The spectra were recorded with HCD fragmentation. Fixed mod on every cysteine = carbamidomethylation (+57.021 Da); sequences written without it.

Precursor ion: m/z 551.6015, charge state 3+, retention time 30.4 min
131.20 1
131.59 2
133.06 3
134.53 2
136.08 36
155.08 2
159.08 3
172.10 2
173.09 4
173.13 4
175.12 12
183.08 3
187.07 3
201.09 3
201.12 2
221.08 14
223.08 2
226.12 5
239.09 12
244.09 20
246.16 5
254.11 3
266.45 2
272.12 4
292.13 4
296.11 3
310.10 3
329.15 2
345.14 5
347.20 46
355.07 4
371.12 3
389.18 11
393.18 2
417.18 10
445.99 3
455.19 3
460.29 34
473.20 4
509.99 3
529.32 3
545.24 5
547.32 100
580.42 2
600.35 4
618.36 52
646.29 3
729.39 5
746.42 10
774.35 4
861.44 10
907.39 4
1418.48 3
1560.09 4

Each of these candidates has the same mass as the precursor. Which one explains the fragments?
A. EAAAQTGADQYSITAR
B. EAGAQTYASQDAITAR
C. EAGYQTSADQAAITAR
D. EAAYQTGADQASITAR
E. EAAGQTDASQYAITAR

The answer is D.

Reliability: 99%
Peak labels:
y5 547.32
y6 618.36
y3 347.20
imm Y 136.08
y4 460.29
int(DQ) 244.09
y1 175.12
y8 861.44
y7 746.42
b4-H2O 417.18
y7-NH3 729.39
y2 246.16
int(TGAD) 345.14
b5-H2O 545.24
b9 907.39
y6-H2O 600.35
b8-H2O 774.35
b3 272.12
int(SI-CO) 173.13
a2 173.09
int(YQ) 292.13
b6-H2O 646.29
b2 201.09
b2-H2O 183.08
b3-H2O 254.11
int(AD) 187.07
int(TG) 159.08
int(YQT) 393.18
int(SI) 201.12